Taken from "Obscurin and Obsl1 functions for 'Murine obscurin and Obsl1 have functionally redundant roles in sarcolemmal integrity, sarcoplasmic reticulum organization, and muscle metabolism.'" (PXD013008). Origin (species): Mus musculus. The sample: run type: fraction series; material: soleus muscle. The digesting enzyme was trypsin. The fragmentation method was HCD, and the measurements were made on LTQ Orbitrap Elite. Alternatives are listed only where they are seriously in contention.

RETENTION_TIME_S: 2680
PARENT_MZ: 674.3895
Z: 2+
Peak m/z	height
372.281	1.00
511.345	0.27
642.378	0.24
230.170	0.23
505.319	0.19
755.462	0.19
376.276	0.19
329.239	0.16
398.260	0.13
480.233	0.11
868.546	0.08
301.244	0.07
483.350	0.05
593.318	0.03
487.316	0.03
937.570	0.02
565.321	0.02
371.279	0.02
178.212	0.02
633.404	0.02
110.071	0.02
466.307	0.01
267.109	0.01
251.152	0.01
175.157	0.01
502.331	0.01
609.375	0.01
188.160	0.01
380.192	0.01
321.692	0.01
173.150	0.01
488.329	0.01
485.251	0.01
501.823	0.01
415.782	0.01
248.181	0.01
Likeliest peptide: (tmt)-VC(triox)LLHEK(tmt)
Est. probability: 0.90
Mods: a TMT 6/10/11-plex tag on the N-terminus, trioxidation on C2 and a TMT 6/10/11-plex tag on K7; Calculated mass: 1346.7634 Da; Matched intensity: 48%; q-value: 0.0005; Species: Mus musculus; Order not shown by the fragments: none
Fragment assignments:
376.276	y1
505.319	y2
642.378	y3
755.462	y4
868.546	y5
329.239	b1
480.233	b2
593.318	b3
301.244	a1
565.321	a3
251.152	int LH
267.109	int HE
380.192	int LHE
110.071	H immonium
230.170	tag ion